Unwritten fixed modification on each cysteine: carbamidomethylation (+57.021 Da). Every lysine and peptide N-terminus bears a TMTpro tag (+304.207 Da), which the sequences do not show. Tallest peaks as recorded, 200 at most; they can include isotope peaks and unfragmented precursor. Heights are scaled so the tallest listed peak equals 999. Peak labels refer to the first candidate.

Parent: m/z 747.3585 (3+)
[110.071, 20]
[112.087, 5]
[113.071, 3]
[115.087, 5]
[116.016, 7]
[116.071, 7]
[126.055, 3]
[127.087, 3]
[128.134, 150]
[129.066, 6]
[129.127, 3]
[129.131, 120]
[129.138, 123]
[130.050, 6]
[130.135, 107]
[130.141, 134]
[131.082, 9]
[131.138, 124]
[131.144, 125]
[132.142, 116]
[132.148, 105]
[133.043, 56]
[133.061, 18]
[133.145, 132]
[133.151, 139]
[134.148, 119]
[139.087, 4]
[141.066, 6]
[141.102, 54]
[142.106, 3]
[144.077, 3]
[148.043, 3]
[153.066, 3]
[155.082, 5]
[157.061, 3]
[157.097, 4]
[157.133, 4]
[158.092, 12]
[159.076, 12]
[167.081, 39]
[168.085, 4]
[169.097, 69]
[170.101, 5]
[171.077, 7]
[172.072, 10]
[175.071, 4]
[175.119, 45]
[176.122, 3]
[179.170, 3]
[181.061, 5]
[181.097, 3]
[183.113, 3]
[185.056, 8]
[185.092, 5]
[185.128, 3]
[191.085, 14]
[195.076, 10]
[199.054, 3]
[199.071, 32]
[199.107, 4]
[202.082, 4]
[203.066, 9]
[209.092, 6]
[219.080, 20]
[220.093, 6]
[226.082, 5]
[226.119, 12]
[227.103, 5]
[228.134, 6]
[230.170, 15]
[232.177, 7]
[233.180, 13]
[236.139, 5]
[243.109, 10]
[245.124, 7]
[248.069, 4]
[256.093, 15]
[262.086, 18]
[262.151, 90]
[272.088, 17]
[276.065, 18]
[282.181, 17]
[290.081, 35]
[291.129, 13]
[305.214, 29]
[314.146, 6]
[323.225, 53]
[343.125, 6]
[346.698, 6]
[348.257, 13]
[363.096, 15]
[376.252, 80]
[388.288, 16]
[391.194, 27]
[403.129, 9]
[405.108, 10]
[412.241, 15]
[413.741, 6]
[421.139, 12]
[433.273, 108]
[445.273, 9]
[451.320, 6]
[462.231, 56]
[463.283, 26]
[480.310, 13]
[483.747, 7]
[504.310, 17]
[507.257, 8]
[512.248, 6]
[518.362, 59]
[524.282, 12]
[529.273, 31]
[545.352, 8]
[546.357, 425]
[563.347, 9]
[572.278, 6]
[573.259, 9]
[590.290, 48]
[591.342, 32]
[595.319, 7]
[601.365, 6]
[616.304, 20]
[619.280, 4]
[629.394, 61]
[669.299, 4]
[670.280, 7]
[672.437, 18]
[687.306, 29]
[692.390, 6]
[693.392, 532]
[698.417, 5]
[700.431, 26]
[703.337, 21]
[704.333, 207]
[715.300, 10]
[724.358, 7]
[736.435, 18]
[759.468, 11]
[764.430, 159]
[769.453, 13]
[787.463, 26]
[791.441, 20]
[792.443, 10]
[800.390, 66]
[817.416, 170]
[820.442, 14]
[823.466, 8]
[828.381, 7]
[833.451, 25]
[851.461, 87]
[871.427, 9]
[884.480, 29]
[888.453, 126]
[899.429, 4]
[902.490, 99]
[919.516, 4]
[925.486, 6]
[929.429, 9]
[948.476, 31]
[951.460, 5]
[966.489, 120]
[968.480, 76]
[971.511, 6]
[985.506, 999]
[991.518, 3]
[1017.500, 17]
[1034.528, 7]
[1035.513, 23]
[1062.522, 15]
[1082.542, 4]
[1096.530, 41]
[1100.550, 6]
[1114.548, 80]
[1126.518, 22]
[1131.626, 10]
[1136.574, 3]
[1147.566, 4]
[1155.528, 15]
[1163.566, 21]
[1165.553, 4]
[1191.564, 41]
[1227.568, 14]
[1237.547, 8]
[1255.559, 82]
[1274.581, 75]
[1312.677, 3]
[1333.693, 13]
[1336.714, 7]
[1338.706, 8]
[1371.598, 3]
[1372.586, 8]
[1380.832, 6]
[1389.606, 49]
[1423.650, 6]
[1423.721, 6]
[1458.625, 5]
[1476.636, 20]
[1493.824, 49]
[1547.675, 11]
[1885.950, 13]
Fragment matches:
112.087 immonium R-NH3
128.134 reporter
129.127 reporter
129.131 reporter
129.138 reporter
130.135 reporter
130.141 reporter
131.082 AS-CO internal
131.138 reporter
131.144 reporter
132.142 reporter
132.148 reporter
133.043 immonium C(cam)
133.145 reporter
133.151 reporter
134.148 reporter
141.066 AS-H2O internal
141.102 PA-CO internal
142.106 PA-CO internal iso1
157.133 AL-CO internal
158.092 y1-NH3
159.076 AS internal
169.097 PA internal
170.101 PA internal iso1
175.071 SD-CO internal
175.119 y1
176.122 y1 iso1
185.056 SD-H2O internal
185.128 AL internal
191.085 M(+15.99)A-CO internal
199.107 EP-CO internal
203.066 SD internal
209.092 EP-H2O internal
219.080 M(+15.99)A internal
227.103 EP internal
228.134 LN internal
243.109 NQ internal
245.124 y2-NH3
248.069 DC-CO internal
262.086 CE-CO internal
262.151 y2
276.065 DC internal
282.181 PAL internal
290.081 CE internal
305.214 intact tag
314.146 NQA internal
348.257 a1
363.096 SDC internal
376.252 b1
391.194 y3
405.108 DCE internal
421.139 M(+15.99)ASD internal
433.273 b2
462.231 y4
518.362 a3
524.282 PALNQ internal
546.357 b3
572.278 y5-H2O
573.259 y5-NH3
590.290 y5
595.319 PALNQA internal
629.394 b4-CH4SO
687.306 y6-NH3
693.392 b4
700.431 b5-CH4SO
704.333 y6
736.435 a5
764.430 b5
787.463 b6-CH4SO
800.390 y7-NH3
817.416 y7
823.466 a6
833.451 b6-H2O
851.461 b6
871.427 y8-NH3
888.453 y8
902.490 b7-CH4SO
948.476 b7-H2O
966.489 b7
968.480 y9-NH3
985.506 y9
1062.522 b8-CH4SO
1096.530 y10-H2O
1114.548 y10
1126.518 b8
1191.564 b9-CH4SO
1227.568 a9
1237.547 b9-H2O
1255.559 b9
1274.581 y11
1371.598 y12-H2O
1372.586 y12-NH3
1389.606 y12
1423.650 b11
1458.625 y13-H2O
1476.636 y13
1547.675 y14
Candidate: AGIM(+15.99)ASDCEPALNQAESR 99%
Chemical formula: C84[13C]7H151N25[15N]2O34S2; Error: +0.1 ppm; Matched intensity: 85%; Bonds covered: 17 of 17; Source protein: Neurochondrin (Ncdn, O35095); Neutral mass: 2239.054 Da; Residues the ladder does not order: none

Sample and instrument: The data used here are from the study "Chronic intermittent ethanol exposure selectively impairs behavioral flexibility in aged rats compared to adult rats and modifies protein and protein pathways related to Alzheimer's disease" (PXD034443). Organism: Rattus norvegicus. Recorded for this sample: material: hippocampus; time: aged (70 weeks old at start); tmt mix: ethanol gavage and water gavage rats; fraction: 12. Cleavage enzyme: trypsin. The instrument used was Q Exactive HF.